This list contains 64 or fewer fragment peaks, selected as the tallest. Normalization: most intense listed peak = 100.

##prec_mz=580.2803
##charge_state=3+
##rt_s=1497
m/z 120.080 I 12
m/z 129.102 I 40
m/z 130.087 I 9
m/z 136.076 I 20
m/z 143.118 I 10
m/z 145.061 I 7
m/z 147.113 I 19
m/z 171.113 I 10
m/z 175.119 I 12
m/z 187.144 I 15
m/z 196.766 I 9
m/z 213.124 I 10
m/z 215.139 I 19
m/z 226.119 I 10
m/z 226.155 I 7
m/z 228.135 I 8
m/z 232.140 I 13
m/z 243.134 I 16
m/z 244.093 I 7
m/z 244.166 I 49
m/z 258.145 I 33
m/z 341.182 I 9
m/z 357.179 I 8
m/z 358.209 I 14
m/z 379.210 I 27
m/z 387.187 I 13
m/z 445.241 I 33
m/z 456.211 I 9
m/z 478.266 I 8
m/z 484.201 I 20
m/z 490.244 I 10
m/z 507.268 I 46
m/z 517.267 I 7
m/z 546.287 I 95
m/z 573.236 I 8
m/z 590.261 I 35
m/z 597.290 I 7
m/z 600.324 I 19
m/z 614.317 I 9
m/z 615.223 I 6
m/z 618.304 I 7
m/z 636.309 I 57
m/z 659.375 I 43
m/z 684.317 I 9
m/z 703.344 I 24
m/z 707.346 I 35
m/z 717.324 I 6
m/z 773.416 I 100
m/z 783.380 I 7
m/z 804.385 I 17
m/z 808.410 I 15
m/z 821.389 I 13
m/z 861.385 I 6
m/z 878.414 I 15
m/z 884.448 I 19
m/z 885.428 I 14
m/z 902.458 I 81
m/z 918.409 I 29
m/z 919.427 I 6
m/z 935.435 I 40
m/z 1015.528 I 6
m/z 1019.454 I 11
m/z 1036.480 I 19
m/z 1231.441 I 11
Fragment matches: {"F immonium": 120.080, "y1": 175.119, "y2": 232.140, "NEL internal": 357.179, "y3": 379.210, "y4-NH3": 490.244, "y4": 507.268, "b5-NH3": 573.236, "b5": 590.261, "y5-H2O": 618.304, "y5": 636.309, "b6": 703.344, "y6": 707.346, "b7": 804.385, "y7": 821.389, "y8-NH3": 861.385, "y8": 878.414, "y9-NH3": 918.409, "y9": 935.435, "y10-NH3": 1019.454, "y10": 1036.480}
Sequence: KAM[+15.9949]NELTGGNAEQFGR - 99%
Modifications: oxidation on M3; Share of listed intensity explained: 34%; Backbone bonds with an ion: 11 of 15; From protein: Epl1 protein (SMACR_08232, A0A8S8ZGS8); Species: Sordaria macrospora; Measured neutral mass: 1737.819 Da; Order not shown by the fragments: K1-E5
Likely also present: SGLENLTSNPK/2 at m/z 580.30, with b2 145.061, y1 147.113, y2 244.166, b3 258.145, y3 358.209, b4 387.187, y4 445.241, y5 546.287, b6 614.317, y6 659.375, y7 773.416, y8 902.458

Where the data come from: The sample derives from Sordaria macrospora. The sample: strain: R19027 (wild type); genotype: wild type; genome: PRJNA391581; material: mycelium; time: 7 days; medium: BMM liquid medium; method: trypsin digestion, pH 8. Peptides were produced with trypsin as the protease.